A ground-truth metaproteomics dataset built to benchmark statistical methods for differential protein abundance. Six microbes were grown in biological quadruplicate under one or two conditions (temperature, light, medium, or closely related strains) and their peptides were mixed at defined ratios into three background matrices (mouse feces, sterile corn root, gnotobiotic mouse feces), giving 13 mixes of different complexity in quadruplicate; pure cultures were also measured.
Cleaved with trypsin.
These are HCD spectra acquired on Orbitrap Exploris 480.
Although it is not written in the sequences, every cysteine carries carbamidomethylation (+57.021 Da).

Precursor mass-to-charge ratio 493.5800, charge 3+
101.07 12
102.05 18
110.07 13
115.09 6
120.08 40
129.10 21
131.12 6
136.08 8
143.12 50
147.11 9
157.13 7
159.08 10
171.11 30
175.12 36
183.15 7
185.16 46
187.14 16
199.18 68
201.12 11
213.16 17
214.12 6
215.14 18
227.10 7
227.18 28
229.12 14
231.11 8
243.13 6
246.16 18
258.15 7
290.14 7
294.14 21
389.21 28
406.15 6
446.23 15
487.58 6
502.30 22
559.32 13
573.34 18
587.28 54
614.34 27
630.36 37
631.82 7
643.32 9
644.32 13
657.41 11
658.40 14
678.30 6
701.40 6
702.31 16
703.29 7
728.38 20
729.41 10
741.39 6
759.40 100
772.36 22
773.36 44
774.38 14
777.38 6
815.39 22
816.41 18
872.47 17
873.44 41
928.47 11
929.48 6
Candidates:
1. QFM[+15.9949]KPEEALVDR, 99%
Modified residues: oxidation on M3
Elemental formula: C64H103N17O21S
Calculated mass: 1477.7235 Da
Precursor mass error: -3.6 ppm
Matched intensity: 17%
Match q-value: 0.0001
Order taken from the database: Q1-K4, P5-E7
Ion assignments:
101.07 12 a1+
102.05 18 immonium E
110.07 13 ?
115.09 6 ?
120.08 40 immonium F
129.10 21 ?
131.12 6 ?
136.08 8 ?
143.12 50 ?
147.11 9 ?
157.13 7 ?
159.08 10 ?
171.11 30 ?
175.12 36 y1+
183.15 7 ?
185.16 46 ?
187.14 16 ?
199.18 68 ?
201.12 11 ?
213.16 17 ?
214.12 6 ?
215.14 18 ?
227.10 7 ?
227.18 28 ?
229.12 14 ?
231.11 8 ?
243.13 6 ?
246.16 18 ?
258.15 7 ?
290.14 7 y2+
294.14 21 ?
389.21 28 y3+
406.15 6 b3-NH3+
446.23 15 ?
487.58 6 p-H2O+++
502.30 22 y4+
559.32 13 ?
573.34 18 y5+
587.28 54 ?
614.34 27 ?
630.36 37 ?
631.82 7 ?
643.32 9 ?
644.32 13 ?
657.41 11 ?
658.40 14 ?
678.30 6 ?
701.40 6 ?
702.31 16 ?
703.29 7 ?
728.38 20 ?
729.41 10 ?
741.39 6 ?
759.40 100 ?
772.36 22 ?
773.36 44 ?
774.38 14 ?
777.38 6 ?
815.39 22 ?
816.41 18 ?
872.47 17 ?
873.44 41 ?
928.47 11 y8+
929.48 6 ?
Apparently also in the isolation window: IIEAIAEAR (2+), giving 227.18 -> b2+; 246.16 -> y2+; 446.23 -> y4+; 559.32 -> y5+; 630.36 -> y6+; 759.40 -> y7+